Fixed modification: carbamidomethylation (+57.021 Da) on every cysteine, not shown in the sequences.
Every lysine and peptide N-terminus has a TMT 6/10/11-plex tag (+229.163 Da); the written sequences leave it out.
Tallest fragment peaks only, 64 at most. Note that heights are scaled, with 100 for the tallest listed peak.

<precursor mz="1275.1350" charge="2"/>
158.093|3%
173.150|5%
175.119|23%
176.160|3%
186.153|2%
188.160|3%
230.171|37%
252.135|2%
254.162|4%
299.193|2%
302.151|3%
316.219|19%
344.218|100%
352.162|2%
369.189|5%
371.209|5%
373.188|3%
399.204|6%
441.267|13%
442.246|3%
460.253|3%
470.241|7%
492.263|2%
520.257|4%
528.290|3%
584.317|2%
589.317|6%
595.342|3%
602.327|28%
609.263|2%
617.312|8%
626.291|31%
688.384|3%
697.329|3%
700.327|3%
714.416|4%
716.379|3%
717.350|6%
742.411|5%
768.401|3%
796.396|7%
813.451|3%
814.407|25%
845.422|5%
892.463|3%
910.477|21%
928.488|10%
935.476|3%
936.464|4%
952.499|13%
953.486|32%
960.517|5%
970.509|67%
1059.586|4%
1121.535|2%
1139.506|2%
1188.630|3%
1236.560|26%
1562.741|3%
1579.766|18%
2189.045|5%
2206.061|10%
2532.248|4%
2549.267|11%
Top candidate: NPPGFAFVEFEDPRDAADAVR (almost certain)
Formula: C112[13C]4H170N29[15N]O35
Calculated mass: 2548.2549 Da
Error: +0.2 ppm
Share of listed intensity explained: 76%
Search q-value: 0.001
Taxon: Homo sapiens
Neutral mass: 2548.255 Da
Annotated peaks:
- y1-NH3, 158.093
- y1, 175.119
- cleaved tag, 230.171
- internal-PPG, 252.135
- internal-PR, 254.162
- internal-PGF, 302.151
- a1, 316.219
- b1, 344.218
- internal-DPR, 369.189
- internal-PGFA, 373.188
- internal-PPGF, 399.204
- b2, 441.267
- y4-H2O, 442.246
- y4, 460.253
- internal-PPGFA, 470.241
- internal-PGFAF, 520.257
- y6-H2O, 584.317
- b4, 595.342
- y6, 602.327
- internal-PPGFAF, 617.312
- internal-PRDAAD, 626.291
- y7-NH3, 700.327
- a5, 714.416
- y7, 717.350
- b5, 742.411
- b6, 813.451
- y9-H2O, 952.499
- y9-NH3, 953.486
- b7, 960.517
- y9, 970.509
- b8, 1059.586
- b9, 1188.630
- b12-NH3, 1562.741
- b12, 1579.766
- y20-NH3, 2189.045
- y20, 2206.061
- precursor, 2549.267

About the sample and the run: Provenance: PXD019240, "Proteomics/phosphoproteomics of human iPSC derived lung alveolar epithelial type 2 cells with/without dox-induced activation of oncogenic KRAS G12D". The sample derives from Homo sapiens. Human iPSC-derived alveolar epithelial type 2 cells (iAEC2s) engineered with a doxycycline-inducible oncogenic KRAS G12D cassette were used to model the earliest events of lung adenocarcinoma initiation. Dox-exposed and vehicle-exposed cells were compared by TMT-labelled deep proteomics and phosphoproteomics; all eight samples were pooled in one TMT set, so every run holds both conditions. Experimental condition: strain: iPSC line with NKX2-1 GFP and SFTPC tdTomato reporters; material: iPSC-derived alveolar epithelial type 2 cells; genotype: doxycycline-inducible KRAS G12D in AAVS1; extract: whole proteome; tmt mix: doxycycline vs vehicle. The proteins had been digested by trypsin. Acquisition was done on Q Exactive HF-X. The software merged each recognised isotope cluster into one peak at charge 1.